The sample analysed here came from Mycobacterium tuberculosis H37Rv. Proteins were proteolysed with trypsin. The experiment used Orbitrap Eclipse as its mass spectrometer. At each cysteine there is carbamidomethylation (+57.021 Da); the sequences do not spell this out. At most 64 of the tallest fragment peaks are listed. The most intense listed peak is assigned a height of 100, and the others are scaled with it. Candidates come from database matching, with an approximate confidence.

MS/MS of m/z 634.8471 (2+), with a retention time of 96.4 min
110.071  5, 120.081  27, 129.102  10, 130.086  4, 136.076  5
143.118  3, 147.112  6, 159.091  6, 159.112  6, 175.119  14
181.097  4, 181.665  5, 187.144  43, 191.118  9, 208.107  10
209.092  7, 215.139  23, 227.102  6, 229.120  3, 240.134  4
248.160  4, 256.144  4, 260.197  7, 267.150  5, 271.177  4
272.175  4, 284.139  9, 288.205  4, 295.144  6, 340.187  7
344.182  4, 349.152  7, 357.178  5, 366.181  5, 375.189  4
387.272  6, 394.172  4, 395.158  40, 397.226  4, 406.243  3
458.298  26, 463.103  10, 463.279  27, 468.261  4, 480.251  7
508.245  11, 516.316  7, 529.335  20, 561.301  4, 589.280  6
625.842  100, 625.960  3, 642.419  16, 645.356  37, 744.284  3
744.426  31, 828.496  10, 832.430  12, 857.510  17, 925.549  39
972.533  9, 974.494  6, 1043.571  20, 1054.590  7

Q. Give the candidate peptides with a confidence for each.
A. {"QPADLVEEVLR": "secure"}

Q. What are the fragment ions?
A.
* 175.12 = y1
* 208.11 = b2-H2O
* 209.09 = b2-NH3
* 229.12 = int(DL)
* 271.18 = y2-NH3
* 288.21 = y2
* 387.27 = y3
* 394.17 = b4-H2O
* 395.16 = b4-NH3
* 508.25 = b5-NH3
* 516.32 = y4
* 625.84 = p-H2O++
* 645.36 = y5
* 744.43 = y6
* 857.51 = y7
* 972.53 = y8
* 1043.57 = y9
Looks chimeric with: TLEPWIAPLTK (2+), giving y1 147.11, b2 215.14, y2 248.16, b3 344.18, y4 458.30, y5 529.34, y6 642.42, y7 828.50, y8 925.55, y9 1054.59